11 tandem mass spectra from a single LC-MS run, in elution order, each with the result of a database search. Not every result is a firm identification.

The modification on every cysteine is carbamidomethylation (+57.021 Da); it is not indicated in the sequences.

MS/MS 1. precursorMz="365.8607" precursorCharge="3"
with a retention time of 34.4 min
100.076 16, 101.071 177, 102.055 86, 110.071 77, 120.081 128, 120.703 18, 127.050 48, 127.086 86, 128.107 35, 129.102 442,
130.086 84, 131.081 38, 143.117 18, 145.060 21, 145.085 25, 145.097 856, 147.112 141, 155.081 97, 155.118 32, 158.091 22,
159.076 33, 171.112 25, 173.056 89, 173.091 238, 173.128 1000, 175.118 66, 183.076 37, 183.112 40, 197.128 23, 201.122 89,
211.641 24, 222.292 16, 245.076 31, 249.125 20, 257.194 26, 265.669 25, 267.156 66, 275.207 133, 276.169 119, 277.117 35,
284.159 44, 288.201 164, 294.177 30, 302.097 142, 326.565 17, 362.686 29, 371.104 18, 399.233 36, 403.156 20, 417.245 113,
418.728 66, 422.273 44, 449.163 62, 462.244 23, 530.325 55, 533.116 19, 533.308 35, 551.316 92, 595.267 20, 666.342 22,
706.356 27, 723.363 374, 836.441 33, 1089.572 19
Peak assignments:
y_1+ +K: 147.11
y_2+ +K: 275.21
y_3+ +F: 422.27
y_3++: 211.64
y_4+ +E: 551.32
y_5+ +D: 666.34
y_6+ +G: 723.36
y_7+ +L: 836.44
y_7++: 418.73
y_8++ +S: 462.24
b_2+ +TA: 173.09
y_1-H2O+: 129.10
y_1-NH3+: 130.09
y_2-H2O+: 257.19
y_4-H2O+: 533.31
y_4-H2O++: 267.16
b_2-H2O+: 155.08
a_2+: 145.10
int(AS-CO): 131.08
int(LG-CO): 143.12
int(GD-CO): 145.06
int(AS): 159.08
int(LG): 171.11
int(GD): 173.06
int(SL-CO): 173.13
int(SL-H2O): 183.11
int(SL): 201.12
int(DE): 245.08
int(FK): 276.17
int(EF): 277.12
int(GDE): 302.10
int(GDEF): 449.16
imm(E): 102.06
imm(F): 120.08
Suggested sequence: TASLGDEFKK
Conf.: firm, 99%
Modifications: none
Chemical formula: C48H78N12O17
Calculated mass: 1094.5608 Da

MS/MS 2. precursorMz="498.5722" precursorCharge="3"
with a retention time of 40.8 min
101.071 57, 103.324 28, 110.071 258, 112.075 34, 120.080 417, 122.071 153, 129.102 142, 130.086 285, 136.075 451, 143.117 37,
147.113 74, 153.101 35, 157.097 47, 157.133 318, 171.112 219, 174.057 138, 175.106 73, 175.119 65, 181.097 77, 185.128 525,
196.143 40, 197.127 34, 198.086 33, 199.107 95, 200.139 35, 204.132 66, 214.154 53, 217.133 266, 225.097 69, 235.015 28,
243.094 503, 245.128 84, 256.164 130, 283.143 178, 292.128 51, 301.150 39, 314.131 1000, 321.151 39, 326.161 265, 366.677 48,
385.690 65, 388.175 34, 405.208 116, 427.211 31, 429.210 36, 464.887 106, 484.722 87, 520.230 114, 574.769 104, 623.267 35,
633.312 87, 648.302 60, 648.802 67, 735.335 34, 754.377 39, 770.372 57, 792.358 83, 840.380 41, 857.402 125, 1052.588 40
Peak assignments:
y_1+ +K: 147.11
y_2+ +G: 204.13
y_4+ +SN: 405.21
y_5+ +D: 520.23
y_6+ +I: 633.31
y_7+ +H: 770.37
y_7++: 385.69
y_8+ +S: 857.40
y_8++: 429.21
y_10++ +YQ: 574.77
y_11++ +F: 648.30
y_12+++ +P: 464.89
b_2+ +TP: 199.11
y_1-H2O+: 129.10
y_1-NH3+: 130.09
y_3-NH3+: 301.15
y_4-NH3+: 388.18
y_8-NH3+: 840.38
y_9-NH3++: 484.72
b_2-H2O+: 181.10
a_2+: 171.11
imm(Q): 101.07
imm(H): 110.07
imm(F): 120.08
imm(Y): 136.08
y_11++ iso1: 648.80
Suggested sequence: TPFYQSHIDSNGK
Conf.: firm, 99%
Modifications: none
Chemical formula: C66H96N18O22
Calculated mass: 1492.6947 Da

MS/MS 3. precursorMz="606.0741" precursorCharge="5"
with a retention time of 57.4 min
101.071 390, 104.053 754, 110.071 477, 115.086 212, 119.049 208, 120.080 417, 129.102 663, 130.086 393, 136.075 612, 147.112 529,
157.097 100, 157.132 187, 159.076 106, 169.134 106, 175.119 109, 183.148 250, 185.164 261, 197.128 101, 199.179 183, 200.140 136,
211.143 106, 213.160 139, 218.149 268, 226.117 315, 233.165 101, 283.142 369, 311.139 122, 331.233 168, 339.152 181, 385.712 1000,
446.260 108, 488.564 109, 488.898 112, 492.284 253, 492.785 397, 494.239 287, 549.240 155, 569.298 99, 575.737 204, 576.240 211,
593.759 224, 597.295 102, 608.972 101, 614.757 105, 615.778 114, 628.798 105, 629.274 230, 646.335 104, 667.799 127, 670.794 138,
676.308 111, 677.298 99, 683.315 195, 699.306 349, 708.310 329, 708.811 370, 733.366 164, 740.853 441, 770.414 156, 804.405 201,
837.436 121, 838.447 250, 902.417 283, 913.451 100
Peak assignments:
y_1+ +K: 147.11
y_2+ +A: 218.15
y_3+ +L: 331.23
y_4+ +D: 446.26
y_6+ +AE: 646.34
y_7+ +S: 733.37
y_8+ +A: 804.41
y_14++: 740.85
y_14+++: 494.24
b_10++: 593.76
b_11++ +A: 629.27
b_13++ +TG: 708.31
y_1-H2O+: 129.10
y_1-NH3+: 130.09
y_2-H2O+: 200.14
y_13-H2O++: 683.32
b_12-H2O++: 670.79
b_13-H2O++: 699.31
int(PQEGH): 549.24
int(PQEGHQ): 677.30
imm(Q): 101.07
imm(M): 104.05
imm(H): 110.07
imm(F): 120.08
b_13++ iso1: 708.81
Suggested sequence: IGM[Oxidation]THTHFMNATGMPQEGHQASAEDLAK
Conf.: tentative, 45%
Lower-ranked matches: IGMTHTHFM[Oxidation]NATGMPQEGHQASAEDLAK [tentative, 45%]
The peaks do not settle the modification site.

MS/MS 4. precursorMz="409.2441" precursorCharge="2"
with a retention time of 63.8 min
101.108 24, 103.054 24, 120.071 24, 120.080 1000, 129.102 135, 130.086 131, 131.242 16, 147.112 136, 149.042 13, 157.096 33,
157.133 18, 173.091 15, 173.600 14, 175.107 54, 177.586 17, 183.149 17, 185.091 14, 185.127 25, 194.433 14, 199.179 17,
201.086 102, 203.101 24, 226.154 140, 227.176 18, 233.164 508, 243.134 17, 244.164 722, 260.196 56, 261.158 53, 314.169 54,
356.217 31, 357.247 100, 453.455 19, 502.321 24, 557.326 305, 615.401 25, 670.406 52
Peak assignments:
y_1+ +K: 147.11
y_2+ +P: 244.16
y_3+ +L: 357.25
y_5+ +AE: 557.33
y_6+ +I: 670.41
b_2+ +FI: 261.16
y_1-H2O+: 129.10
y_1-NH3+: 130.09
y_2-H2O+: 226.15
a_2+: 233.16
int(IA-CO): 157.13
int(AE-CO): 173.09
int(IA): 185.13
int(AE): 201.09
int(EL): 243.13
int(IAE): 314.17
imm(K): 101.11
imm(F): 120.08
Suggested sequence: FIAELPK
Conf.: good, 95%
Modifications: none
Chemical formula: C40H64N8O10
Calculated mass: 816.4745 Da

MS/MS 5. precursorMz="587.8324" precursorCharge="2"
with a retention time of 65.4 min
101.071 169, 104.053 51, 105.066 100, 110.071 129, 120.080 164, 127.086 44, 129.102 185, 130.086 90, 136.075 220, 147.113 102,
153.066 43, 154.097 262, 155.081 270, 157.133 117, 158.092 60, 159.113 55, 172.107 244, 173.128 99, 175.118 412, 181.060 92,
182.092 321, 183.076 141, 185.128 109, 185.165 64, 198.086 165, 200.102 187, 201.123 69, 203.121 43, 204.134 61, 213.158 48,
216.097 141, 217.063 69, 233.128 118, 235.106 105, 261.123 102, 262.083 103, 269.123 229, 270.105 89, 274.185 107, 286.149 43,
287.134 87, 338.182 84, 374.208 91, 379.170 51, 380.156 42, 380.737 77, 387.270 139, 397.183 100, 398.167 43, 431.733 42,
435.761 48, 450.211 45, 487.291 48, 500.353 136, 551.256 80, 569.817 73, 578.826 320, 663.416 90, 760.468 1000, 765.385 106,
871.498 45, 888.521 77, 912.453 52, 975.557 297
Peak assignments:
y_1+ +R: 175.12
y_2+ +V: 274.19
y_3+ +L: 387.27
y_4+ +L: 500.35
y_5+ +Y: 663.42
y_6+ +P: 760.47
y_6++: 380.74
y_7+ +Q: 888.52
y_8+ +S: 975.56
b_2+ +QA: 200.10
b_3+ +S: 287.13
y_1-NH3+: 158.09
y_7-NH3+: 871.50
b_2-H2O+: 182.09
b_2-NH3+: 183.08
b_3-H2O+: 269.12
b_3-NH3+: 270.11
b_4-H2O+: 397.18
b_4-NH3+: 398.17
a_1+: 101.07
a_2+: 172.11
prec-H2O++: 578.83
int(LV-CO): 185.17
int(SQ-H2O): 198.09
int(LV): 213.16
int(SQ): 216.10
int(PY-CO): 233.13
int(PY): 261.12
int(PYL): 374.21
int(PYLL): 487.29
imm(Y): 136.08
Suggested sequence: QASQPYLLVR
Conf.: firm, 99%
Modifications: none
Chemical formula: C53H87N15O15
Calculated mass: 1173.6506 Da

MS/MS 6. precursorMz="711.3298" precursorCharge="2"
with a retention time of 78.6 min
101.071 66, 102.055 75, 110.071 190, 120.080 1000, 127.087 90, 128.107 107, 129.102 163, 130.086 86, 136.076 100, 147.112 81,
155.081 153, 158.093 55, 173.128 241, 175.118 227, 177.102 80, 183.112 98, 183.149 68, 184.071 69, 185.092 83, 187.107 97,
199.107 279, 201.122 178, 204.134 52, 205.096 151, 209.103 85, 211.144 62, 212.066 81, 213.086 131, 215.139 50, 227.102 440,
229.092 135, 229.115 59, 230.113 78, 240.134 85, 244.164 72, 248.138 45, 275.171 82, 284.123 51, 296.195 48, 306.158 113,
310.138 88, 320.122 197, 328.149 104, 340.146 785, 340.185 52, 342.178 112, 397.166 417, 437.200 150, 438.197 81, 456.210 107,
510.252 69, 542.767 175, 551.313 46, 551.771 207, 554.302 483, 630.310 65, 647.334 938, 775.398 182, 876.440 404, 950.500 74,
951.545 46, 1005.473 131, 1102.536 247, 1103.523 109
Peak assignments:
y_1+ +R: 175.12
y_2+ +M: 306.16
y_3+ +M: 437.20
y_5+ +PI: 647.33
y_6+ +Q: 775.40
y_7+ +T: 876.44
y_8+ +E: 1005.47
y_9+ +P: 1102.54
y_9++: 551.77
b_2+ +FG: 205.10
b_3+ +D: 320.12
y_1-NH3+: 158.09
y_5-NH3+: 630.31
y_9-H2O++: 542.77
a_2+: 177.10
int(PI-CO): 183.15
int(DP-CO): 185.09
int(PE-CO): 199.11
int(PI): 211.14
int(DP): 213.09
int(PE): 227.10
int(TQ): 230.11
int(PET-H2O): 310.14
int(PET): 328.15
int(PETQ): 456.21
imm(Q): 101.07
imm(E): 102.06
imm(F): 120.08
Suggested sequence: FGDPETQPIMMR
Conf.: firm, 99%
Modifications: none
Chemical formula: C61H96N16O19S2
Calculated mass: 1420.6479 Da

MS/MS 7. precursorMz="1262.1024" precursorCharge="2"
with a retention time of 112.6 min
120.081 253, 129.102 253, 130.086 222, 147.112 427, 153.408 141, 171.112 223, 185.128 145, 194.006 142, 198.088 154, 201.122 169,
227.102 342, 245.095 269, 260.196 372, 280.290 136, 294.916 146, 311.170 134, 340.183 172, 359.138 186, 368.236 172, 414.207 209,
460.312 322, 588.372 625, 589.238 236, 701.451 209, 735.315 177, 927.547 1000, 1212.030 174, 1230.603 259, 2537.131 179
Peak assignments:
y_1+ +K: 147.11
y_2+ +I: 260.20
y_4+ +TV: 460.31
y_6+ +GA: 588.37
y_7+ +L: 701.45
y_9+ +PE: 927.55
b_7+: 735.32
y_1-H2O+: 129.10
y_1-NH3+: 130.09
b_6-H2O+: 589.24
a_2+: 171.11
int(TV): 201.12
int(PE): 227.10
int(PM[Oxidation]): 245.10
int(PEL): 340.18
int(PM[Oxidation]GG): 359.14
imm(F): 120.08
Suggested sequence: TPM[Oxidation]GGFQGDLNEVSM[Oxidation]PELGATVIK
Conf.: good, 90%
Modifications: oxidation on M3 and oxidation on M15
Chemical formula: C108H175N27O38S2
Calculated mass: 2522.2033 Da

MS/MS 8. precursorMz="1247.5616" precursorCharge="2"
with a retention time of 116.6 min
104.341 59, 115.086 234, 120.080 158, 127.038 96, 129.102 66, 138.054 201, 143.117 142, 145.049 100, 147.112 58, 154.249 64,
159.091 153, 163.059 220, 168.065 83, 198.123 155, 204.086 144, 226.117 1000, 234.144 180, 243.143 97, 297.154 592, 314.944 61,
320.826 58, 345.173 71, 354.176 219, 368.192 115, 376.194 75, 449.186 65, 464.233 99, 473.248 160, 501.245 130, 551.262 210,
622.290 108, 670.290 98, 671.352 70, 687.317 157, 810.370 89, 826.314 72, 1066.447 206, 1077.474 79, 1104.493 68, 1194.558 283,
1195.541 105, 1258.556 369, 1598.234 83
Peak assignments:
y_1+ +K: 147.11
y_2+ +S: 234.14
y_4+ +TE: 464.23
y_5+ +S: 551.26
y_8+ +STA: 810.37
y_10+ +FM[Oxidation]: 1104.49
y_12+ +PG: 1258.56
b_7+: 671.35
y_1-H2O+: 129.10
y_3-H2O+: 345.17
y_12-CH4SO+: 1194.56
a_2+: 143.12
int(PQA): 297.15
int(PQAG): 354.18
int(PGFM[Oxidation]): 449.19
int(PQAGF): 501.25
int(PQAGFW): 687.32
imm(F): 120.08
imm(W): 159.09
Suggested sequence: AVPQAGFWTYDPGFM[Oxidation]STASTESK
Conf.: good, 90%
Modifications: oxidation on M15
Chemical formula: C112H160N26O37S
Calculated mass: 2493.1158 Da

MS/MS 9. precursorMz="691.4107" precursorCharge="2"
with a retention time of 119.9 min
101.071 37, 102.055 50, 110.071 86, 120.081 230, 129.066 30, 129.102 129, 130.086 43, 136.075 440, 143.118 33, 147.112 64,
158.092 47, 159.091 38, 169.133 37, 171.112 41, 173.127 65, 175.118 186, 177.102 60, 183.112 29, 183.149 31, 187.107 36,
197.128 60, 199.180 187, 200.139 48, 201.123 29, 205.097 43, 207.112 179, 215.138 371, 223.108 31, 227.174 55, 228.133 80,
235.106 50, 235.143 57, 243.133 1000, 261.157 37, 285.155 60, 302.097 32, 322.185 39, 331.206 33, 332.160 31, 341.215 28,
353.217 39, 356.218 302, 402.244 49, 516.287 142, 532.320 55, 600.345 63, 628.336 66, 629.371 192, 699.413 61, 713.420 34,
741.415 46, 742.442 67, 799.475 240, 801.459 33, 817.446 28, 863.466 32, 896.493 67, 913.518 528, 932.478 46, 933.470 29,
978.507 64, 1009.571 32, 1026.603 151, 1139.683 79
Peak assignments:
y_1+ +R: 175.12
y_3+ +GV: 331.21
y_4+ +A: 402.24
y_5+ +N: 516.29
y_6+ +I: 629.37
y_8+ +GL: 799.48
y_9+ +N: 913.52
y_10+ +I: 1026.60
y_11+ +L: 1139.68
b_2+ +IE: 243.13
b_3+ +L: 356.22
y_1-NH3+: 158.09
y_9-NH3+: 896.49
y_10-NH3+: 1009.57
a_2+: 215.14
int(AG-CO): 101.07
int(AG): 129.07
int(GL-CO): 143.12
int(GL): 171.11
int(LI-CO): 199.18
int(IN-CO): 200.14
int(LI): 227.17
int(IN): 228.13
int(ING): 285.16
int(LIN): 341.22
imm(E): 102.06
Suggested sequence: IELINGLINAGVR
Conf.: firm, 99%
Modifications: none
Chemical formula: C61H108N18O18
Calculated mass: 1380.8089 Da

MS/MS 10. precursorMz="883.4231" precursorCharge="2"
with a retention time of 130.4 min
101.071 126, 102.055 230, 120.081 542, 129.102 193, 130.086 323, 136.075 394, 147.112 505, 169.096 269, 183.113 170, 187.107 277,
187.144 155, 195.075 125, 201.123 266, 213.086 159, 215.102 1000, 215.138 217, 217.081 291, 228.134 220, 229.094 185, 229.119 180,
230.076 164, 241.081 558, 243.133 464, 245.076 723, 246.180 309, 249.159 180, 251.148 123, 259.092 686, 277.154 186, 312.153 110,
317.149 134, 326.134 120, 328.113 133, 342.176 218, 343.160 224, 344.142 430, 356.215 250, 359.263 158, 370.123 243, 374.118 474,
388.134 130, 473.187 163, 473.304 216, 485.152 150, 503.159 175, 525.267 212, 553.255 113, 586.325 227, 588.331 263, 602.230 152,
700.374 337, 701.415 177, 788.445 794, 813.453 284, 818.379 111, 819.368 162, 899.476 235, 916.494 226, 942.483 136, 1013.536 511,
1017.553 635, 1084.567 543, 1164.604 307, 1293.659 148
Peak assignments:
y_1+ +K: 147.11
y_2+ +V: 246.18
y_3+ +L: 359.26
y_4+ +N: 473.30
y_5+ +D: 588.33
y_6+ +L: 701.42
y_7+ +S: 788.45
y_8+ +Q: 916.49
y_9+ +T: 1017.55
y_10+ +F: 1164.60
y_11+ +E: 1293.66
b_2+ +VD: 215.10
b_3+ +E: 344.14
b_4+ +E: 473.19
b_5+ +E: 602.23
y_1-H2O+: 129.10
y_1-NH3+: 130.09
y_8-NH3+: 899.48
b_3-H2O+: 326.13
a_2+: 187.11
int(LDN): 343.16
int(EEE-H2O): 370.12
int(DEE): 374.12
int(EEE): 388.13
int(DEEE): 503.16
imm(Q): 101.07
imm(E): 102.06
imm(F): 120.08
Suggested sequence: VDEEEFTQSLDNLVK
Conf.: firm, 99%
Modifications: none
Chemical formula: C76H120N18O30
Calculated mass: 1764.8418 Da

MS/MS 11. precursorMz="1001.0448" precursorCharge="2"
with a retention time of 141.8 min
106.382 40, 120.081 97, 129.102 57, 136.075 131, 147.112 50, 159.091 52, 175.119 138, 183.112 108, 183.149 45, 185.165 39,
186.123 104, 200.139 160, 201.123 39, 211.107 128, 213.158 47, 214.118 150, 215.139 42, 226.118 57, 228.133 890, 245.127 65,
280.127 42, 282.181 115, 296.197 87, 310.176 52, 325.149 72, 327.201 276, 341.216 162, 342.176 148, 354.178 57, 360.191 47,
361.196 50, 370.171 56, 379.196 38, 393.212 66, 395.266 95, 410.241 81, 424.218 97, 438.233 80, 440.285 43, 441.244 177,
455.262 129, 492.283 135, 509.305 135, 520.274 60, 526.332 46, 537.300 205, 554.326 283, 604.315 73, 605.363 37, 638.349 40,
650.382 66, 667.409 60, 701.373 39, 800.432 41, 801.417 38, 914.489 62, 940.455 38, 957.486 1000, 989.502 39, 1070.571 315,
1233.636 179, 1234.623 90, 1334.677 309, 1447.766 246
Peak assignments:
y_1+ +R: 175.12
y_2+ +W: 361.20
y_5+ +TAA: 604.32
y_8+ +PQQ: 957.49
y_9+ +L: 1070.57
y_10+ +Y: 1233.64
y_11+ +T: 1334.68
y_12+ +I: 1447.77
b_2+ +LN: 228.13
b_3+ +L: 341.22
b_4+ +N: 455.26
b_5+ +V: 554.33
b_6+ +I: 667.41
y_8-NH3+: 940.46
b_2-NH3+: 211.11
b_4-NH3+: 438.23
b_5-NH3+: 537.30
b_6-NH3+: 650.38
b_8-NH3+: 914.49
a_2+: 200.14
a_5+: 526.33
int(VI-CO): 185.17
int(NV-CO): 186.12
int(VI): 213.16
int(NV): 214.12
int(IT): 215.14
int(PQ): 226.12
int(LNV): 327.20
int(NLN): 342.18
int(PQQ): 354.18
int(LNVI): 440.29
int(NLNV): 441.24
imm(Y): 136.08
imm(W): 159.09
Suggested sequence: LNLNVITYLPQQTAAWR
Conf.: firm, 99%
Modifications: none
Chemical formula: C92H145N25O25
Calculated mass: 2000.0843 Da

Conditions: The protease here was trypsin. Instrument = Q Exactive; fragmentation = HCD.